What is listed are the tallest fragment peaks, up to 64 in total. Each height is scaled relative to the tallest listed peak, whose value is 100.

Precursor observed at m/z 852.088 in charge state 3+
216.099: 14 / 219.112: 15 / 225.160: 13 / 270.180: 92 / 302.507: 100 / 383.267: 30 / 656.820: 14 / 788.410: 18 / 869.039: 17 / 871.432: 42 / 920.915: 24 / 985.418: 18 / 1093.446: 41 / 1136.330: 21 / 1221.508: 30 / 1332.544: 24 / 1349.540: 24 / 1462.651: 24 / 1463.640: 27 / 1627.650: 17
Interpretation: GLVLIAFSQYLQQC[Cysteinyl]PFDEHVK, probability 40%
Neutral mass: 2553.242 Da
Ions assigned:
216.099: 14 [int(SQ)] / 219.112: 15 [int(AF)] / 225.160: 13 [unassigned] / 270.180: 92 [b3] / 302.507: 100 [unassigned] / 383.267: 30 [b4] / 656.820: 14 [unassigned] / 788.410: 18 [unassigned] / 869.039: 17 [unassigned] / 871.432: 42 [y7] / 920.915: 24 [y14++] / 985.418: 18 [unassigned] / 1093.446: 41 [y8] / 1136.330: 21 [unassigned] / 1221.508: 30 [y9] / 1332.544: 24 [y10-NH3] / 1349.540: 24 [unassigned] / 1462.651: 24 [y11] / 1463.640: 27 [unassigned] / 1627.650: 17 [unassigned]

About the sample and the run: Sample: Homo sapiens. Conditions of this sample: method: label-free LC-MS/MS, Q Exactive HF-X. The protein sample was treated with trypsin for digestion. Fragmented using HCD.